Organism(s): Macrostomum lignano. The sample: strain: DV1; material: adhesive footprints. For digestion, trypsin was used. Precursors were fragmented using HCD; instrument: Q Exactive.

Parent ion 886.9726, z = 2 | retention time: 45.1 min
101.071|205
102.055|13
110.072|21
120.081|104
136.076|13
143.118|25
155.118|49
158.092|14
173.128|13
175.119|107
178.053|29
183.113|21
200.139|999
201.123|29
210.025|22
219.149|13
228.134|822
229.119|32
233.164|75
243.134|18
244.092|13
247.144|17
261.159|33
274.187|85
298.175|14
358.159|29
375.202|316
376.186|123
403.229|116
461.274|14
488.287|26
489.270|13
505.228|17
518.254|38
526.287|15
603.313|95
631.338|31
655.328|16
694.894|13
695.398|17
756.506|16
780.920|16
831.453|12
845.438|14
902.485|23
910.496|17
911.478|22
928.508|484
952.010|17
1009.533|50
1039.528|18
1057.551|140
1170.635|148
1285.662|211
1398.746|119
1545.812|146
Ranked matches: {"(+57.02)-AVFIDLEPTVIDEVR": 0.70}
Fragment annotation: 175.119 (y1), 274.187 (y2), 403.229 (y3), 518.254 (y4), 631.338 (y5), 831.453 (y7), 928.508 (y8), 1057.551 (y9), 1170.635 (y10), 1285.662 (y11), 1398.746 (y12), 1545.812 (y13), 228.134 (b2), 375.202 (b3), 488.287 (b4), 603.313 (b5), 845.438 (b7), 158.092 (y1-17), 910.496 (y8-18), 911.478 (y8-17), 101.071 (a1), 200.139 (a2), 173.128 (internal TV-28), 183.113 (internal TV-18), 201.123 (internal TV), 219.149 (internal VF-28), 229.119 (internal ID), 233.164 (internal FI-28), 243.134 (internal LE), 247.144 (internal VF), 261.159 (internal FI), 298.175 (internal PTV), 358.159 (internal DLE), 376.186 (internal FID), 489.270 (internal FIDL), 526.287 (internal PTVID), 655.328 (internal PTVIDE), 102.055 (imm E), 120.081 (imm F)